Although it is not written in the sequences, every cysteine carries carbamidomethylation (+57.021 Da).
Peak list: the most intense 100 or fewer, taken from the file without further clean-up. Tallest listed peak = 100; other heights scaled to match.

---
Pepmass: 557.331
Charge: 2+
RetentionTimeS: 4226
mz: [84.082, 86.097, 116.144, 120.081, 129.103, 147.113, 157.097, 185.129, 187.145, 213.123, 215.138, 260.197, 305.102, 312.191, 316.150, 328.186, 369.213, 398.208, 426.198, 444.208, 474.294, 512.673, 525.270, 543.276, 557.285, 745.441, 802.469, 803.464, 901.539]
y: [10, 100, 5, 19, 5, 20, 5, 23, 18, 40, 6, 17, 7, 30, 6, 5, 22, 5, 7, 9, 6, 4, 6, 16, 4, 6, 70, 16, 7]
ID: (+27.99)-AIVGASLDVIK [probable, 90%]
Modifications: formylation on the N-terminus; Chemical formula: C50H88N12O16; Share of listed intensity explained: 75%; Bonds covered: 6 of 10; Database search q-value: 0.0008
Interpreted peaks: 147.113 (y1), 260.197 (y2), 474.294 (y4), 745.441 (y7), 802.469 (y8), 901.539 (y9), 213.123 (b2), 312.191 (b3), 369.213 (b4), 129.103 (y1-H2O), 185.129 (a2), 157.097 (internal VG), 316.150 (internal SLD), 328.186 (internal LDV), 84.082 (immonium K-NH3), 86.097 (immonium L/I)

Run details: This one is from Sordaria macrospora. The proteins were cleaved with trypsin. Run on Q Exactive HF, fragmented with HCD.